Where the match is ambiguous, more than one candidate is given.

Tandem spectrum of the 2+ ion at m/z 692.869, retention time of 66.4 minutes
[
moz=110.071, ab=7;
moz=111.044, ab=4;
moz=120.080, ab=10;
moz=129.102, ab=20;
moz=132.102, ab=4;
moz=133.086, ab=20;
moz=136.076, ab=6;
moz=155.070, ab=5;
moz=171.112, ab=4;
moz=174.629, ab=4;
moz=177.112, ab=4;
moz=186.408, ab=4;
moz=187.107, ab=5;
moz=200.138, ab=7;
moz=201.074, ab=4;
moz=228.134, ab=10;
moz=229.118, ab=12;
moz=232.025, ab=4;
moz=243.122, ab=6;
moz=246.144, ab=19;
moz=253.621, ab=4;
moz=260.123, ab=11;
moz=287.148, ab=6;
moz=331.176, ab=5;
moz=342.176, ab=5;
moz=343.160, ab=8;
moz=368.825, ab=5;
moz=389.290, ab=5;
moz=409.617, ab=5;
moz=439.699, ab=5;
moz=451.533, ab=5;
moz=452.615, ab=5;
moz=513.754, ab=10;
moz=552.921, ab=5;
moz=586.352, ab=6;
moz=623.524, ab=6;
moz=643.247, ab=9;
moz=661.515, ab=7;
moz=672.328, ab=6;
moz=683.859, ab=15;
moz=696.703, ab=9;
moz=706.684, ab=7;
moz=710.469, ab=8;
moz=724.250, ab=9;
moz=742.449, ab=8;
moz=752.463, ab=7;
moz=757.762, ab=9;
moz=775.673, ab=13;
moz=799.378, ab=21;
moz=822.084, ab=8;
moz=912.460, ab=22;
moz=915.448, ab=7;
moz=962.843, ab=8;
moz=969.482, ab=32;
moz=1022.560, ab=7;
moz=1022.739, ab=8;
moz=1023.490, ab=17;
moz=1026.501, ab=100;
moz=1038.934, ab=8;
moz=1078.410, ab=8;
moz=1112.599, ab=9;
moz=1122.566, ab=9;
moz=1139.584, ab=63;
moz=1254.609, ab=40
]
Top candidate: KGPGMDVNLGGLNL - 0.90
Calculated monoisotopic mass: 1383.7180 Da | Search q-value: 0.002 | Species: Bos taurus | Precursor neutral mass: 1383.723 Da | Order not shown by the fragments: K1-N8
Interpreted peaks:
[
moz=110.071, ab=7, label=unknown;
moz=111.044, ab=4, label=unknown;
moz=120.080, ab=10, label=unknown;
moz=129.102, ab=20, label=unknown;
moz=132.102, ab=4, label=y1;
moz=133.086, ab=20, label=unknown;
moz=136.076, ab=6, label=unknown;
moz=155.070, ab=5, label=unknown;
moz=171.112, ab=4, label=int LG;
moz=174.629, ab=4, label=unknown;
moz=177.112, ab=4, label=unknown;
moz=186.408, ab=4, label=unknown;
moz=187.107, ab=5, label=unknown;
moz=200.138, ab=7, label=unknown;
moz=201.074, ab=4, label=unknown;
moz=228.134, ab=10, label=y2-H2O;
moz=229.118, ab=12, label=y2-NH3;
moz=232.025, ab=4, label=unknown;
moz=243.122, ab=6, label=unknown;
moz=246.144, ab=19, label=y2;
moz=253.621, ab=4, label=unknown;
moz=260.123, ab=11, label=unknown;
moz=287.148, ab=6, label=unknown;
moz=331.176, ab=5, label=unknown;
moz=342.176, ab=5, label=int NLGG;
moz=343.160, ab=8, label=unknown;
moz=368.825, ab=5, label=unknown;
moz=389.290, ab=5, label=unknown;
moz=409.617, ab=5, label=unknown;
moz=439.699, ab=5, label=unknown;
moz=451.533, ab=5, label=unknown;
moz=452.615, ab=5, label=unknown;
moz=513.754, ab=10, label=b11++;
moz=552.921, ab=5, label=unknown;
moz=586.352, ab=6, label=y6;
moz=623.524, ab=6, label=unknown;
moz=643.247, ab=9, label=unknown;
moz=661.515, ab=7, label=unknown;
moz=672.328, ab=6, label=unknown;
moz=683.859, ab=15, label=prec-H2O++;
moz=696.703, ab=9, label=unknown;
moz=706.684, ab=7, label=unknown;
moz=710.469, ab=8, label=unknown;
moz=724.250, ab=9, label=unknown;
moz=742.449, ab=8, label=unknown;
moz=752.463, ab=7, label=unknown;
moz=757.762, ab=9, label=unknown;
moz=775.673, ab=13, label=unknown;
moz=799.378, ab=21, label=b8;
moz=822.084, ab=8, label=unknown;
moz=912.460, ab=22, label=b9;
moz=915.448, ab=7, label=unknown;
moz=962.843, ab=8, label=unknown;
moz=969.482, ab=32, label=b10;
moz=1022.560, ab=7, label=unknown;
moz=1022.739, ab=8, label=unknown;
moz=1023.490, ab=17, label=unknown;
moz=1026.501, ab=100, label=b11;
moz=1038.934, ab=8, label=unknown;
moz=1078.410, ab=8, label=unknown;
moz=1112.599, ab=9, label=unknown;
moz=1122.566, ab=9, label=b12-NH3;
moz=1139.584, ab=63, label=b12;
moz=1254.609, ab=40, label=unknown
]

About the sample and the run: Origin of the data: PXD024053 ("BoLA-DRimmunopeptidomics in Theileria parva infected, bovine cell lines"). The specimen is from Bos taurus. The peptides went into the measurement without being digested by a protease.